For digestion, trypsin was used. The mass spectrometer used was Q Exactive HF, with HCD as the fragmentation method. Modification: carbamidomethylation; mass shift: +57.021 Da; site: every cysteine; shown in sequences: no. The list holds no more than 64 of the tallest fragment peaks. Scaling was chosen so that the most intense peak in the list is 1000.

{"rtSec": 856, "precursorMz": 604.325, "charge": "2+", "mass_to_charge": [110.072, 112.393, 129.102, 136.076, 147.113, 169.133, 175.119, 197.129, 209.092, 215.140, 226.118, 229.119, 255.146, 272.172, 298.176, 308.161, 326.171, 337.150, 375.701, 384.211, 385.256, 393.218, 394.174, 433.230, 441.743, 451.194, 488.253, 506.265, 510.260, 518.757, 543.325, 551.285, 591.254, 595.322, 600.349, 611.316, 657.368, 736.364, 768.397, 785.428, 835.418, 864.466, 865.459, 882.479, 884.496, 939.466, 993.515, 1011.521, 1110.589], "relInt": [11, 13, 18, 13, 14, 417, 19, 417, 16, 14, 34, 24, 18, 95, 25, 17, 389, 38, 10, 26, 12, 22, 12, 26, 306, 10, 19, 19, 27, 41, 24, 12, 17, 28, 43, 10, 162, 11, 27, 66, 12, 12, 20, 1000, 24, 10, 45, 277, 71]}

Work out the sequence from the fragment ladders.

Since the precursor at m/z 604.325 has charge 2+, its neutral mass is 1206.635 Da.

In the y series, reading runs from the C-terminus and begins at water plus a proton (19.018):
y1 175.119: +156.101 = R
y2 272.172: +97.053 = P
y3 385.256: +113.084 = L/I
y5 543.325: +158.069 = a gap (could be A + S, or G + T, in either order)
y6 600.349: +57.024 = G
y7 657.368: +57.019 = G
y8 785.428: +128.060 = Q
y9 882.479: +97.051 = P
y10 1011.521: +129.042 = E
y11 1110.589: +99.068 = V
From the final y ion to the full peptide (MH+): 97.05 = P

b series, read from the N-terminus, beginning at a proton (1.007):
b2 197.129: +196.122 = a gap (could be P + V, in either order)
b3 326.171: +129.042 = E
b5 551.285: +225.114 = a gap (could be P + Q, in either order)

So far the sequence reads PVEPQGG<gap 158.069>LPR, with masses in place of the unread parts. L stands for leucine or isoleucine, which have the same mass.

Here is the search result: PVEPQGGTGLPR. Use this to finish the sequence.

158.069: TG, 158.069 by calculation
Total: 1206.636 Da calculated, 1206.635 Da from the precursor.

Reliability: 99%
Matched peaks: 169.13 a2; 175.12 y1; 197.13 b2; 226.12 internal PQ; 229.12 internal VE; 255.15 y2-NH3; 272.17 y2; 298.18 a3; 308.16 b3-H2O; 326.17 b3; 384.21 y8-H2O++; 385.26 y3; 393.22 y8++; 433.23 y9-NH3++; 441.74 y9++; 506.27 y10++; 543.33 y5; 551.29 b5; 595.32 precursor-H2O++; 600.35 y6; 657.37 y7; 768.40 y8-NH3; 785.43 y8; 864.47 y9-H2O; 865.46 y9-NH3; 882.48 y9; 993.52 y10-H2O; 1011.52 y10; 1110.59 y11